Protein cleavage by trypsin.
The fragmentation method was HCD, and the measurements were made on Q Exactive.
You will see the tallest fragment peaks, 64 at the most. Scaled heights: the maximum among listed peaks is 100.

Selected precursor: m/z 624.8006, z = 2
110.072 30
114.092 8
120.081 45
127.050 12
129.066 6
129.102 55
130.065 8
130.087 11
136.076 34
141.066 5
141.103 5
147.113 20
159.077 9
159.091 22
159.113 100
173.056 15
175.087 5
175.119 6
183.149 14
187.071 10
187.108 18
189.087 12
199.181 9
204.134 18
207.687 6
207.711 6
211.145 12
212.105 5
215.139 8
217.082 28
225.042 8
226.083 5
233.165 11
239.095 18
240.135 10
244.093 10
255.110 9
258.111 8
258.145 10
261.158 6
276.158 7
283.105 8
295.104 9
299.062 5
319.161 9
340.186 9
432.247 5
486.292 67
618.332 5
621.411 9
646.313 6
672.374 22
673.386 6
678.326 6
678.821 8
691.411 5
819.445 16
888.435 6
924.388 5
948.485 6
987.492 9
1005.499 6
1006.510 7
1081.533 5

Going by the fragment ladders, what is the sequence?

The uncharged mass of the precursor at m/z 624.8006 (2+) is 1247.587 Da.

The y-ion series, read from the C-terminus, with a start of 19.018 (water plus a proton):
y1 147.113: +128.095 = K
y2 276.158: +129.045 = E
y4 486.292: +210.134 = tentatively L/I + P, order unknown
y5 672.374: +186.082 = W
y6 819.445: +147.071 = F
y7 948.485: +129.040 = E
y8 1005.499: +57.014 = G
From the final y ion to the whole peptide (MH+): 243.09 = tentatively D + Q, or E + N, or G + W, order unknown

b series from the N-terminal end, starting value H+ (1.007):
b2 173.056: +172.049 = tentatively D + G, order unknown
b3 244.093: +71.037 = A

Partial sequence: [172.049 Da]AGEFW[210.134 Da]EK.

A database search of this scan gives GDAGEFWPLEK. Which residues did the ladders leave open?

Gap 172.049 -> GD (172.048)
Gap 210.134 -> PL (210.137)
Its calculated mass is 1247.582 Da, and the precursor gives 1247.587.

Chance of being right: 99%
Ion assignments: 120.081 = immonium F | 129.102 = y1-H2O | 130.087 = y1-NH3 | 147.113 = y1 | 159.091 = immonium W | 173.056 = b2 | 226.083 = b3-H2O | 244.093 = b3 | 258.111 = int. AGE | 258.145 = y2-H2O | 276.158 = y2 | 283.105 = b4-H2O | 340.186 = int. PLE | 486.292 = y4 | 672.374 = y5 | 819.445 = y6 | 948.485 = y7 | 987.492 = y8-H2O | 1005.499 = y8 | 1006.510 = y8 isotope